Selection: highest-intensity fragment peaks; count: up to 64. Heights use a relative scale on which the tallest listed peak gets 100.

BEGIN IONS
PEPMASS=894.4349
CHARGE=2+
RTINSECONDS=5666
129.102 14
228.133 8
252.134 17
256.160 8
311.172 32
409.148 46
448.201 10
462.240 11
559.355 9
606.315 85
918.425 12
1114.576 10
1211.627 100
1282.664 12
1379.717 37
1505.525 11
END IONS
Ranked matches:
* NLT(ph)PAPPVEDDATIVR, very likely, 90%
Formula: C74H123N20O29P
Calculated monoisotopic mass: 1786.8502 Da
Error: +2.8 ppm
Organism: Caenorhabditis elegans
Observed mass: 1786.855 Da
Peak annotations:
228.13  b2
311.17  b3-H3PO4
409.15  b3
559.36  y5
606.32  y11^2+
1114.58  y10
1211.63  y11
1282.66  y12
1379.72  y13

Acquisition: The biological material was derived from Caenorhabditis elegans. Sample details: material: whole animals, neuronal proteins labelled by TurboID; genotype: pan-neuronal pkc-1(A160E) gain of function; pan-neuronal TurboID; time: young adult; extract: streptavidin-enriched proteins, phosphopeptides. Enzyme: trypsin. Spectra from Q Exactive HF, fragmentation method HCD.